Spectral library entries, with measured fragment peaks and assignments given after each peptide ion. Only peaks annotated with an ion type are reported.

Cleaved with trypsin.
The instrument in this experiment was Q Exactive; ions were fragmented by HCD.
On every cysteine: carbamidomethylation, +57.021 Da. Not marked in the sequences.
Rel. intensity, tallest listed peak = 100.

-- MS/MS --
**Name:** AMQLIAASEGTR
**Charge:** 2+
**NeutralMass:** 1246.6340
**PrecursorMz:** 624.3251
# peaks
(158.093,5) = y1-NH3
(175.090,22) = a2
(175.118,28) = y1
(199.180,4) = int. LI-CO
(203.085,20) = b2
(214.154,10) = int. QL-CO
(227.175,6) = int. LI
(242.149,9) = int. QL
(260.105,9) = int. MQ
(331.143,62) = b3
(333.188,27) = y3
(355.234,4) = int. QLI
(416.230,7) = a4
(444.227,23) = b4
(514.280,9) = y10-H2O++
(549.262,20) = y5
(620.301,37) = y6
(673.331,5) = y7-H2O
(691.335,100) = y7
(804.421,64) = y8
(917.502,29) = y9
(1028.525,5) = y10-NH3
(1045.552,10) = y10
Confidence: almost certain, 99%